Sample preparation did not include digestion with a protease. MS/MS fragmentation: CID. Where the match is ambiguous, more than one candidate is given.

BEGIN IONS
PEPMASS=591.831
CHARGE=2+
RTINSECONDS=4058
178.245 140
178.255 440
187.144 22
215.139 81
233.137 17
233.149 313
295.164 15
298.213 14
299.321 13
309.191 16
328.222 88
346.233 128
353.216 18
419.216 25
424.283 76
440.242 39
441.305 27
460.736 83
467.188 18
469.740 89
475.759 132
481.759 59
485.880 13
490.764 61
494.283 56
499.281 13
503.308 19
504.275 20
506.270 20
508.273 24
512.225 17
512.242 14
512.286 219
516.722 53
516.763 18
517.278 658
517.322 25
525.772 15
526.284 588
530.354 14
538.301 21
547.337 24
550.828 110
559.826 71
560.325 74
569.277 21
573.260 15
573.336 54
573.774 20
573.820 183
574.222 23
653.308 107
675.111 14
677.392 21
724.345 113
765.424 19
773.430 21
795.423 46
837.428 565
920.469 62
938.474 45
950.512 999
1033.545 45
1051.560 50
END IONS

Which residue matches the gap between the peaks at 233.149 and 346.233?
Subtraction gives 113.084, which matches the residue mass of leucine or isoleucine (L/I) (113.084).

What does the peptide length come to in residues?
The peptide has 11 residues.

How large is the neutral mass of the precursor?
1181.647 Da, i.e. (m/z − 1.00728) × 2.

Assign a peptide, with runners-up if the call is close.
APSHLM[Oxidation]ALLTL
Reliability: 99%

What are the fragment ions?
233.15 → y2
346.23 → y3
530.35 → y5
677.39 → y6
506.27 → b5
653.31 → b6
724.35 → b7
837.43 → b8
419.22 → b8++
950.51 → b9
475.76 → b9++
1051.56 → b10
526.28 → b10++
215.14 → y2-H2O
328.22 → y3-H2O
441.31 → y4-H2O
773.43 → b8-CH4SO
1033.55 → b10-H2O
517.28 → b10-H2O++
298.21 → ALL internal

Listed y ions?
y2, y3, y5 and y6.

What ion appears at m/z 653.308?
The ion at m/z 653.308 is b6, corresponding to the first 6 residues (APSHLM), charge 1+.